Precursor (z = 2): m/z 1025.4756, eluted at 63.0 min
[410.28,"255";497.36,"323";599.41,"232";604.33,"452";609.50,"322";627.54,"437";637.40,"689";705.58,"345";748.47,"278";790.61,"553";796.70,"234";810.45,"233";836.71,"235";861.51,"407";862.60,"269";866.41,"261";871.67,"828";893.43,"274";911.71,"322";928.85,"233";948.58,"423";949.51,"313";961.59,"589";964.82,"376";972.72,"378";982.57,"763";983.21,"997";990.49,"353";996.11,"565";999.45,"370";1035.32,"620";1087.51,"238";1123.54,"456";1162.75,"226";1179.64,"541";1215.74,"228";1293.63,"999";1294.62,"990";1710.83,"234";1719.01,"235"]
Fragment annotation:
604.33  y5
790.61  y7 +AD
861.51  y8 +A
948.58  y9 +S
1035.32  y10 +S
1179.64  y12 +GS
1293.63  y13 +N
871.67  b9
1162.75  y12-NH3
862.60  y8 13C
949.51  y9 13C
1294.62  y13 13C
Peptide: STGGLNNINGSSSAADSNDLR, probability 0.90
Calculated mass: 2048.9359 Da; Bond coverage: 7 of 20; Measured neutral mass: 2048.937 Da

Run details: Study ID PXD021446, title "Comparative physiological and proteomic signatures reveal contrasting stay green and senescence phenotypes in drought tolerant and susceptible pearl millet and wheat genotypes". Species listed for the study: Triticum aestivum and [Pennisetum] glaucum subsp. monodii. The sample: extract: total protein, SDS-PAGE pre-fractionated, in-gel tryptic digest. The proteins had been digested by trypsin. Fragmentation: CID; instrument: LTQ Orbitrap Elite. Fragment m/z values are accurate only to about 0.5.